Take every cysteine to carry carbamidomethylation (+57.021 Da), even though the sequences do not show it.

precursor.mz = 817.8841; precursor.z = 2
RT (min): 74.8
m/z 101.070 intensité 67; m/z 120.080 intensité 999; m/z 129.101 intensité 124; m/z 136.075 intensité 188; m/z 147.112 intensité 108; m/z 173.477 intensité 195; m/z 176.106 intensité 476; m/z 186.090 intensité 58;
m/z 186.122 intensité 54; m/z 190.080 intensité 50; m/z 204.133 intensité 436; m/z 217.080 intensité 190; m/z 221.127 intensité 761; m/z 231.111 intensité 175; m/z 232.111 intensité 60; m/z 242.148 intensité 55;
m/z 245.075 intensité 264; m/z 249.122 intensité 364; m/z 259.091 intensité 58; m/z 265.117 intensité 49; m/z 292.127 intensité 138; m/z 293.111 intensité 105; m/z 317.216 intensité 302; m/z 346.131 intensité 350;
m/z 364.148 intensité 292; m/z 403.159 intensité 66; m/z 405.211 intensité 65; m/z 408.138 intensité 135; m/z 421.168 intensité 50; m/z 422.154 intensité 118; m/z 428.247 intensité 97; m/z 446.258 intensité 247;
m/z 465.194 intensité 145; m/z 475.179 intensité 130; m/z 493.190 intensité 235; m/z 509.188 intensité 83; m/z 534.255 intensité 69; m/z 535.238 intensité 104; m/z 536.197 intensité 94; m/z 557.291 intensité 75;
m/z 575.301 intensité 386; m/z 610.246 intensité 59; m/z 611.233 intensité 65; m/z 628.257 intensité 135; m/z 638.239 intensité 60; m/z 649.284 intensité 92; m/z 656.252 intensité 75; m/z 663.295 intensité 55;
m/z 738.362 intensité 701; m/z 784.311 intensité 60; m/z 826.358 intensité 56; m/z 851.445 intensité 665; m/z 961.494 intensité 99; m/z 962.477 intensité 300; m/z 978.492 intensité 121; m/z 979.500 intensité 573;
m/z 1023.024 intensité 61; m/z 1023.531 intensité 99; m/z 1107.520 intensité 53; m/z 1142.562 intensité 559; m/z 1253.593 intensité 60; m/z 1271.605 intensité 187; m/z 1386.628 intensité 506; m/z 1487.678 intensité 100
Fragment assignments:
101.07  immonium Q
120.08  immonium F
129.10  y1-H2O
136.08  immonium Y
147.11  y1
186.12  y2-H2O
204.13  y2
217.08  internal TD
221.13  a2
231.11  b2-H2O
242.15  internal QL
245.08  internal DE
249.12  b2
259.09  internal EE
265.12  internal EY-CO
292.13  internal YQ
293.11  internal EY
317.22  y3
364.15  b3
403.16  internal EYQ-H2O
405.21  internal YQL
408.14  internal DEY
421.17  internal EYQ
422.15  internal YEE
428.25  y4-H2O
446.26  y4
465.19  a4
475.18  b4-H2O
493.19  b4
509.19  internal TDEY
534.26  internal EYQL
535.24  internal LYEE
536.20  internal DEYQ
557.29  y5-H2O
575.30  y5
628.26  a5
638.24  b5-H2O
656.25  b5
738.36  y6
784.31  b6
851.45  y7
961.49  y8-H2O
962.48  y8-NH3
979.50  y8
1142.56  y9
1253.59  y10-H2O
1271.61  y10
1386.63  y11
1487.68  y12
Proposed peptide: FTDEYQLYEELGK (secure)
Mods: none
Chemical formula: C75H107N15O26
Calculated monoisotopic mass: 1633.7512 Da
Matched intensity: 85%
Bond coverage: 12 of 12
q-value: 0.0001

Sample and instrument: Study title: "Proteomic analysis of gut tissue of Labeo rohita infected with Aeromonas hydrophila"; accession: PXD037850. The sample is from Labeo rohita. The protein sample was treated with trypsin for digestion. The instrument was Orbitrap Fusion, and the fragmentation method was HCD.